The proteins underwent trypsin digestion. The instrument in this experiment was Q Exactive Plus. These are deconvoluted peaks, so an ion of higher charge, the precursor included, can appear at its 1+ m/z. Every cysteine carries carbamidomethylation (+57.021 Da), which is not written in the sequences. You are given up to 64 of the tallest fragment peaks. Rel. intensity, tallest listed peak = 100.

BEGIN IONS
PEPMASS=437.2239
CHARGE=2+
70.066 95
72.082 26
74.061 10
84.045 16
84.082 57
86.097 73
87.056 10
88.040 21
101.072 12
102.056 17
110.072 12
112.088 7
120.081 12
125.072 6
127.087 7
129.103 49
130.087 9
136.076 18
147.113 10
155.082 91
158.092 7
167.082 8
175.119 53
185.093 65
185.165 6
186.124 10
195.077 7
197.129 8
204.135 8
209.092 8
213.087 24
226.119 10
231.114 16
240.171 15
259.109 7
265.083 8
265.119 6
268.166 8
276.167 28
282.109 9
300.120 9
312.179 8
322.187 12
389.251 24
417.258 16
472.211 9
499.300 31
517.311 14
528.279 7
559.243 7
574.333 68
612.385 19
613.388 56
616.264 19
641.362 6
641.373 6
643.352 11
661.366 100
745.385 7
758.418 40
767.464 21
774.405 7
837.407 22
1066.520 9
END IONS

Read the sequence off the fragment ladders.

The precursor has m/z 437.2239 and charge 2+, which gives a neutral mass of 872.433 Da.

y ions: C-terminus first, starting mass water plus a proton (19.018):
y1 175.119: +156.101 = R
y2 276.167: +101.048 = T
y3 389.251: +113.084 = L/I
y4 517.311: +128.060 = Q
y5 574.333: +57.022 = G
y6 661.366: +87.033 = S
y7 758.418: +97.052 = P
End of the y ladder to MH+: 115.02 = D

b fragments, read from the N-terminus, starting with one proton (1.007):
b2 213.087: +212.080 = possibly D + P
b3 300.120: +87.033 = S

Peptide matched to the spectrum: DPSGQITR, computed mass 872.435 Da. The masses do not tell L from I, so that choice is not read from the ladders.

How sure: 99%
Fragment assignments: 661.366 (y6+), 70.066 (immonium P), 86.097 (immonium L/I), 574.333 (y5+), 185.093 (a2+), 175.119 (y1+), 758.418 (y7+), 499.300 (y4-H2O+), 276.167 (y2+), 213.087 (b2+), 389.251 (y3+), 88.040 (a1+), 84.045 (immonium Q-NH3), 517.311 (y4+), 101.072 (immonium Q), 643.352 (y6-H2O+), 74.061 (immonium T), 300.120 (b3+), 282.109 (b3-H2O+), 195.077 (b2-H2O+), 112.088 (immonium R-NH3), 158.092 (y1-NH3+)